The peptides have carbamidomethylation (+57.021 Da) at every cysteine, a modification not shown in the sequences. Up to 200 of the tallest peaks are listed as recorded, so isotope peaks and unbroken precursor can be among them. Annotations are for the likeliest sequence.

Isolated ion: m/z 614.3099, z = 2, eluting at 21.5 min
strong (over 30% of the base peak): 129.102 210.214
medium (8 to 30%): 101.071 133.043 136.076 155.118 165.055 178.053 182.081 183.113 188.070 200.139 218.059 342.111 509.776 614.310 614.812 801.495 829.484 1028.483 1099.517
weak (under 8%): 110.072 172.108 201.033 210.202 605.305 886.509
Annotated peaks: 182.08 y1 +Y; 342.11 y2 +C; 1028.48 y9; 1099.52 y10 +A; 200.14 b2 +KA; 829.48 b8; 886.51 b9 +G; 183.11 b2-NH3; 801.50 a8; 605.31 p-H2O++; 614.31 p++; 133.04 imm C(cam); 136.08 imm Y; 614.81 p++ M+1
Peptide candidates:
- KATSRTAIGCY	0.99
Mods: only the fixed ones | Elemental formula: C51H86N16O17S | Calculated mass: 1226.6078 Da | Cleavages seen: 5 of 10 | Residues whose order the peaks leave open: T3-I8

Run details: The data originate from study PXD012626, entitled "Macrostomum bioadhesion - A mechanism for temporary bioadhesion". The origin of the sample is Macrostomum lignano. Recorded for this sample: strain: DV1; material: adhesive footprints. Digestion of the proteins employed chymotrypsin. Fragmentation by HCD; spectra measured on Q Exactive.